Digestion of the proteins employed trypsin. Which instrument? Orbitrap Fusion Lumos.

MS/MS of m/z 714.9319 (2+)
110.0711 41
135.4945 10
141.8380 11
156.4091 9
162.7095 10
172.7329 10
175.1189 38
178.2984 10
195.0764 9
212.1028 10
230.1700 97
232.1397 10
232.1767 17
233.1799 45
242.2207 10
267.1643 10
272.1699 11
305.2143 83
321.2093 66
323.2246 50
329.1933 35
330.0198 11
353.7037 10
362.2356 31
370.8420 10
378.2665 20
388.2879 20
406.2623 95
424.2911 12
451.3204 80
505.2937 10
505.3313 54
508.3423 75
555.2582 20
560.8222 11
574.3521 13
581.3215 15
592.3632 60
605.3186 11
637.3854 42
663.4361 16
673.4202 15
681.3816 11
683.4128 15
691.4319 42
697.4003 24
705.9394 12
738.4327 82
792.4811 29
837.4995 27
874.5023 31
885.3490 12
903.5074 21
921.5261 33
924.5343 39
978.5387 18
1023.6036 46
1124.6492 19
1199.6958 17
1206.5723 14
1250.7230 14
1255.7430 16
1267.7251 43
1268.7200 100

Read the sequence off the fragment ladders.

From precursor m/z 714.9319 and charge 2+, the neutral mass comes to 1427.849 Da.

y series, read from the C-terminus, starting from water plus a proton (19.018):
y1 451.3204: +432.3026 = K(+304.21)
y2 508.3423: +57.0219 = G
y3 637.3854: +129.0431 = E
y4 738.4327: +101.0473 = T
y5 837.4995: +99.0668 = V
y6 924.5343: +87.0348 = S
y7 1023.6036: +99.0693 = V
Last y -> MH+ (whole peptide): 405.25 = T with the terminal +304.21

b ions: N-terminus first, starting mass one proton (1.007):
b1 406.2623: +405.2550 = T with the terminal +304.21
b2 505.3313: +99.0690 = V
b3 592.3632: +87.0319 = S
b4 691.4319: +99.0687 = V
b5 792.4811: +101.0492 = T
b6 921.5261: +129.0450 = E
b7 978.5387: +57.0126 = G
Taking water and the last b ion from MH+ leaves 432.31 = K(+304.21)

Match: (+304.21)-TVSVTEGK(+304.21), calculated mass 1427.848 Da.

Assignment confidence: secure, 99%
Ions assigned:
305.2143 → whole tag
378.2665 → a1+
406.2623 → b1+
451.3204 → y1+
505.3313 → b2+
508.3423 → y2+
574.3521 → b3-H2O+
592.3632 → b3+
637.3854 → y3+
663.4361 → a4+
673.4202 → b4-H2O+
691.4319 → b4+
738.4327 → y4+
792.4811 → b5+
837.4995 → y5+
903.5074 → b6-H2O+
921.5261 → b6+
924.5343 → y6+
978.5387 → b7+
1023.6036 → y7+